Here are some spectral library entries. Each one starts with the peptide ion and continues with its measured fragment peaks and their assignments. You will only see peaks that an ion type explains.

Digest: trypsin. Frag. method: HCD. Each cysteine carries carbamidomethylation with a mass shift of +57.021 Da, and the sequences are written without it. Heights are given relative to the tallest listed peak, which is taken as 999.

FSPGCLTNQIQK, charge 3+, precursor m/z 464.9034
	120.081/999 [F immonium]
	207.113/433 [a2]
	315.112/339 [internal PGC]
	147.113/309 [y1]
	129.103/263 [y1-18]
	258.145/239 [y2-17]
	130.087/218 [y1-17]
	101.072/167 [Q immonium]
	630.352/158 [y5]
	275.172/150 [y2]
	243.109/148 [internal NQ]
	731.405/147 [y6]
	133.043/139 [C(cam) immonium]
	235.108/133 [b2]
	257.161/119 [y2-18]
	388.255/112 [y3]
	155.082/110 [internal PG]
	344.157/92 [internal TNQ]
	242.149/90 [internal QI]
	549.212/80 [b5]
	428.195/74 [internal PGCL]
	216.098/64 [internal TN]
	613.332/63 [y5-17]
	499.290/62 [y4-17]
	516.314/57 [y4]
	127.087/52 [internal PG-28]
	356.193/47 [internal NQI]
	714.383/43 [y6-17]
Chance of being right: 99%

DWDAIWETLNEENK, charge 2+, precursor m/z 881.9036
	417.140/999 [b3]
	488.178/614 [b4]
	1162.536/515 [y9]
	302.114/486 [b2]
	274.119/448 [a2]
	847.416/256 [y7]
	976.459/217 [y8]
	633.283/205 [y5]
	159.092/182 [W immonium]
	284.103/145 [b2-18]
	746.369/138 [y6]
	261.156/135 [y2]
	601.259/115 [b5]
	1275.633/111 [y10]
	519.241/106 [y4]
	129.103/89 [y1-18]
	372.190/80 [y3-18]
	390.199/76 [y3]
	244.094/67 [internal NE]
	958.444/62 [y8-18]
	1347.668/62 [y11+i]
	316.131/57 [internal WE]
	1461.680/56 [y12]
	573.270/54 [a5]
	187.072/53 [internal DA]
	147.113/53 [y1]
	1346.660/52 [y11]
	228.134/47 [internal LN]
	460.184/44 [a4]
	830.394/43 [y7-17]
	787.344/42 [b6]
	501.231/42 [y4-18]
	1144.522/41 [y9-18]
	399.131/39 [b3-18]
	244.129/39 [y2-17]
Chance of being right: 99%

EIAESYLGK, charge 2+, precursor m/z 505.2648
	215.139/999 [a2]
	86.097/788 [L/I immonium]
	204.135/568 [y2]
	567.315/414 [y5]
	767.393/404 [y7]
	102.056/377 [a1]
	84.045/366 [E-18 immonium]
	317.219/321 [y3]
	201.087/309 [internal AE]
	129.103/217 [y1-18]
	696.356/203 [y6]
	173.092/179 [internal AE-28]
	136.076/159 [Y immonium]
	84.081/149 [K-17 immonium]
	147.113/146 [y1]
	296.161/116 [b3-18]
	480.282/115 [y4]
	243.134/114 [b2]
	225.124/108 [b2-18]
	288.119/106 [internal AES]
	678.346/99 [y6-18]
	251.102/93 [internal SY]
	270.109/90 [internal AES-18]
	130.086/77 [y1-17]
	186.124/77 [y2-18]
	223.108/70 [internal SY-28]
	187.108/63 [y2-17]
	157.134/55 [internal IA-28]
	364.186/47 [internal SYL]
	362.134/45 [internal ESY-18]
	451.185/44 [internal AESY]
	380.146/43 [internal ESY]
	185.129/41 [internal IA]
Chance of being right: 99%